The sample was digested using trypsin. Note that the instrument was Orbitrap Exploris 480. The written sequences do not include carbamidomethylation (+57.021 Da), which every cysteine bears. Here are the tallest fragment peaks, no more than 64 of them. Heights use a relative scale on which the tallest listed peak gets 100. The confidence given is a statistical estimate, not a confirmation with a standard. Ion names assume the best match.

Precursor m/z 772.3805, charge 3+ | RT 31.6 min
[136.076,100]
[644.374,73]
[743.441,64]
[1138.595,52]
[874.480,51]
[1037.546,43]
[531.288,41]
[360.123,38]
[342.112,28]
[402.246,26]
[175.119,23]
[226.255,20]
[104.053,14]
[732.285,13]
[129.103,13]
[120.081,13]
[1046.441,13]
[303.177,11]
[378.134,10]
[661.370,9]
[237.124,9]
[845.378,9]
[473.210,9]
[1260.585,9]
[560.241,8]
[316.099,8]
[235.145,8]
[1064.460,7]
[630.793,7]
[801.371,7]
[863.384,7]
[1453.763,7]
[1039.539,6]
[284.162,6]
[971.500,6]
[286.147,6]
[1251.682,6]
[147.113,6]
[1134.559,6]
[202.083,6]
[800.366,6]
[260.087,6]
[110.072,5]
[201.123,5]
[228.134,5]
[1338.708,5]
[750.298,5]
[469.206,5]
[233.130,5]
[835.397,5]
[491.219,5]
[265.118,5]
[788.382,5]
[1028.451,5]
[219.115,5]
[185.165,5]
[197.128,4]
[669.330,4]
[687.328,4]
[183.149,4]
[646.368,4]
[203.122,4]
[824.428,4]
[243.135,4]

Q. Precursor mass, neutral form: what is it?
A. 2314.120 Da [(m/z − 1.00728) × 3].

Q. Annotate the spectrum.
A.
175.119 → y1
303.177 → y2
402.246 → y3
531.288 → y4
644.374 → y5
743.441 → y6
874.480 → y7
1037.546 → y8
1138.595 → y9
1251.682 → y10
1338.708 → y11
378.134 → b3
491.219 → b4
750.298 → b7
863.384 → b8
1064.460 → b10
360.123 → b3-H2O
473.210 → b4-H2O
560.241 → b5-H2O
732.285 → b7-H2O
845.378 → b8-H2O
1046.441 → b10-H2O
1260.585 → b12-H2O
201.123 → int LS
202.083 → int NS
228.134 → int LN
237.124 → int TY-CO
243.135 → int LE
260.087 → int SDG
265.118 → int TY
104.053 → imm M
136.076 → imm Y

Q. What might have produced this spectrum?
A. ETM(ox)LSDGLNSLTYMVLEVQR
Probability correct: 0.99
Likely interfering peptide: EPMIGVNQELAYFYPELFR/3 at m/z 772.72, with y5 661.370, y6 824.428, y7 971.500, y8 1134.559